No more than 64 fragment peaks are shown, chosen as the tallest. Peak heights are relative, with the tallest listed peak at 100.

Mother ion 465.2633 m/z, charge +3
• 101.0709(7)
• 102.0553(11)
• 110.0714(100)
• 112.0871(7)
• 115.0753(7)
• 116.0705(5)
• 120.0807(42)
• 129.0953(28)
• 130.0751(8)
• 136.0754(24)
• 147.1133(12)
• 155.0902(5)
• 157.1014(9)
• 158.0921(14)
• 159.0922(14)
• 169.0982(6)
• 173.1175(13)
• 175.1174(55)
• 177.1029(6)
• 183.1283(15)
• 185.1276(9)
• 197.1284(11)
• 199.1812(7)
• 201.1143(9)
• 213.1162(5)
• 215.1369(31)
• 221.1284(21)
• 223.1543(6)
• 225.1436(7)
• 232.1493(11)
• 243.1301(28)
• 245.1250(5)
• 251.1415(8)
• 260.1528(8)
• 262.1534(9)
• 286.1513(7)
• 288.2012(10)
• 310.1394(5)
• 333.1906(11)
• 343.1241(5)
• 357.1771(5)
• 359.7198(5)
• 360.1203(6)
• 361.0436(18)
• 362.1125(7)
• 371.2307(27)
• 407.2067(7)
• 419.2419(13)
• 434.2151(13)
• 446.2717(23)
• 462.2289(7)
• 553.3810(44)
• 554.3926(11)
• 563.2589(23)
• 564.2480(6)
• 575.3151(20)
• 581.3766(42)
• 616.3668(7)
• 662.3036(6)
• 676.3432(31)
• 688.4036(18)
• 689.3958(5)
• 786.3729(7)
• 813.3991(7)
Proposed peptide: RLTPLHLEMQR
Conf.: 0.99
Lower-ranked matches: nothing close
Modifications: none
Calculated mass: 1392.7660 Da
Mass error: +1.5 ppm
Bonds covered: 5 of 10
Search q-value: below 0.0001
Protein: Cell cycle and apoptosis regulator protein 2 (Ccar2, Q8VDP4)
Position in protein: 894-904
Species: Mus musculus
Precursor neutral mass: 1392.768 Da
Fragment ions:
m/z 101.0709: immonium Q
m/z 102.0553: immonium E
m/z 110.0714: immonium H
m/z 112.0871: immonium R-NH3
m/z 158.0921: y1-NH3
m/z 175.1174: y1
m/z 286.1513: y2-NH3
m/z 359.7198: b6^2+
m/z 407.2067: y6^2+
m/z 434.2151: y3
m/z 553.3810: a5
m/z 563.2589: y4
m/z 581.3766: b5
m/z 676.3432: y5
m/z 813.3991: y6

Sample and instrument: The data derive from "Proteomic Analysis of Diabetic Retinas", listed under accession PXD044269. Species of origin: Mus musculus. The study asks how diabetes changes the retinal proteome and O-glycoproteome in mice. Retinas from streptozotocin-induced diabetic and vehicle-treated control mice were taken 12 weeks after injection and analysed by global GeLC-MS/MS proteomics, with a separate O-glycan enriched workflow. Conditions of this sample: strain: C57BL/6J; material: retina; extract: global proteome (no glycan enrichment). The sample was digested using trypsin. Acquired on LTQ Orbitrap Velos.